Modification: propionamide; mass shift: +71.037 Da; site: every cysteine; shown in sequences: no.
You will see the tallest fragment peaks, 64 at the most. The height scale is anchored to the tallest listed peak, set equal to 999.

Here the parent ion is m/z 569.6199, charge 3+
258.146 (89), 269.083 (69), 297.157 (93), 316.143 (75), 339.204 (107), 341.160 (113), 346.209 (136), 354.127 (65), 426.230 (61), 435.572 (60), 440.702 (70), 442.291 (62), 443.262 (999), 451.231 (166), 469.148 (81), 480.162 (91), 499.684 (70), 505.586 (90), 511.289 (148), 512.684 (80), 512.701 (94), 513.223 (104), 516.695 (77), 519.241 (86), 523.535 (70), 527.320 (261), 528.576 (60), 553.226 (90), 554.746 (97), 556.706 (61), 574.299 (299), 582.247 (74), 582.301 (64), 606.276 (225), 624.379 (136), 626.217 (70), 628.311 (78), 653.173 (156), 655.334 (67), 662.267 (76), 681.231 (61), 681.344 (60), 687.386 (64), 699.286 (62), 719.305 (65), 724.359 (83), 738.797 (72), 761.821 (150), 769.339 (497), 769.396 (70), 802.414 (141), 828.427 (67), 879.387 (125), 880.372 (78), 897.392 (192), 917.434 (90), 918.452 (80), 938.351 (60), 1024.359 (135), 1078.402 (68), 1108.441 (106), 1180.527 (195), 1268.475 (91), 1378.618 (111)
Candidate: DKLGIPWQYSENEK
How sure: high, 90%
Mods: none | Formula: C77H115N19O25 | Theoretical neutral mass: 1705.8312 Da | Mass error: +3.9 ppm | Cleavages seen: 6 of 13 | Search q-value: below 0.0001 | From protein: Guanine nucleotide-binding protein subunit alpha-12 (GNA12, Q03113) | Protein positions: 113-126 | Protein's organism: Homo sapiens | Neutral mass: 1705.838 Da
Assigned peaks:
258.146 89 y2-H2O
269.083 69 ?
297.157 93 ?
316.143 75 ?
339.204 107 b3-H2O
341.160 113 ?
346.209 136 ?
354.127 65 ?
426.230 61 ?
435.572 60 ?
440.702 70 ?
442.291 62 ?
443.262 999 ?
451.231 166 ?
469.148 81 ?
480.162 91 ?
499.684 70 ?
505.586 90 ?
511.289 148 ?
512.684 80 ?
512.701 94 ?
513.223 104 ?
516.695 77 ?
519.241 86 y4
523.535 70 ?
527.320 261 b5
528.576 60 ?
553.226 90 ?
554.746 97 ?
556.706 61 ?
574.299 299 ?
582.247 74 y9-NH3 2+
582.301 64 ?
606.276 225 y5
624.379 136 b6
626.217 70 ?
628.311 78 ?
653.173 156 ?
655.334 67 ?
662.267 76 ?
681.231 61 ?
681.344 60 ?
687.386 64 ?
699.286 62 ?
719.305 65 ?
724.359 83 ?
738.797 72 ?
761.821 150 ?
769.339 497 y6
769.396 70 ?
802.414 141 ?
828.427 67 ?
879.387 125 y7-H2O
880.372 78 y7-NH3
897.392 192 y7
917.434 90 ?
918.452 80 ?
938.351 60 ?
1024.359 135 ?
1078.402 68 ?
1108.441 106 ?
1180.527 195 y9
1268.475 91 ?
1378.618 111 ?

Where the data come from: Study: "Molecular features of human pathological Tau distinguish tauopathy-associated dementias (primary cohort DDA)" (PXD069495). Material from Homo sapiens was analysed. Experimental condition: material: cerebral cortex; clinical group: Alzheimer disease; extract: sarkosyl-insoluble fraction. The protease here was trypsin. Instrument: timsTOF Pro.